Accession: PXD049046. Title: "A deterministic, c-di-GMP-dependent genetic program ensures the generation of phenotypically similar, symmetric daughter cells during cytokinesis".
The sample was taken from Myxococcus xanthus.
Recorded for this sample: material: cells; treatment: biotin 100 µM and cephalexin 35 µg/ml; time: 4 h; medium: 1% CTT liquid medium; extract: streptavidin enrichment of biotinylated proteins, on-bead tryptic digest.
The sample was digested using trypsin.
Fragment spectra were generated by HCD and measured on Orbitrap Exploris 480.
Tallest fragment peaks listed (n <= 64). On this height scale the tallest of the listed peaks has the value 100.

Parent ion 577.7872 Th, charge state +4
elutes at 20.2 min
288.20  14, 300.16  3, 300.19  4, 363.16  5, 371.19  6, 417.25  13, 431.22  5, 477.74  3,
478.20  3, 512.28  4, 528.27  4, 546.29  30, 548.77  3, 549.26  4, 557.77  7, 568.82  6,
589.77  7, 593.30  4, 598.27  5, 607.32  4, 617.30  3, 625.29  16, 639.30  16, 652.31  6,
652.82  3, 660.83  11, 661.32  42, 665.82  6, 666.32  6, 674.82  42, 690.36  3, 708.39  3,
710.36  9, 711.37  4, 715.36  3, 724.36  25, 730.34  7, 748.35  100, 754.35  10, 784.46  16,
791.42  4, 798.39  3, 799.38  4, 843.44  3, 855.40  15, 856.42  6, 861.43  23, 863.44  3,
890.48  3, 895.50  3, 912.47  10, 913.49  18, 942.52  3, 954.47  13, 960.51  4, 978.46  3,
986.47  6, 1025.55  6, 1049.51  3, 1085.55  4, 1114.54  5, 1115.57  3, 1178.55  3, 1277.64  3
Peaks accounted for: 288.20 [y2], 417.25 [y3], 546.29 [y4], 661.32 [y5], 748.35 [y6], 861.43 [y7], 431.22 [y7 2+], 960.51 [y8], 363.16 [b3], 478.20 [b4], 978.46 [b8], 1049.51 [b9], 1178.55 [b10], 589.77 [b10 2+], 639.30 [b11 2+], 674.82 [b12 2+], 724.36 [b13 2+], 528.27 [y4-H2O], 730.34 [y6-H2O], 843.44 [y7-H2O], 665.82 [b12-H2O 2+], 666.32 [b12-NH3 2+], 715.36 [b13-H2O 2+], 300.16 [internal AEV], 371.19 [internal AEVA]
Top hit: YAQDKDKEAEVAVISDEELR
How sure: 0.99
Molecular formula: C98H158N26O38 | Theoretical neutral mass: 2307.1230 Da | Cleavages seen: 13 of 19 | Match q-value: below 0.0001 | Residues the ladder does not order: Y1-Q3, K5-E8, L19-R20
Looks chimeric with: TVVTGVEM[Oxidation]FR [z=2] - 300.19 [b3], 598.27 [y4], 754.35 [y6], 855.40 [y7], 954.47 [y8]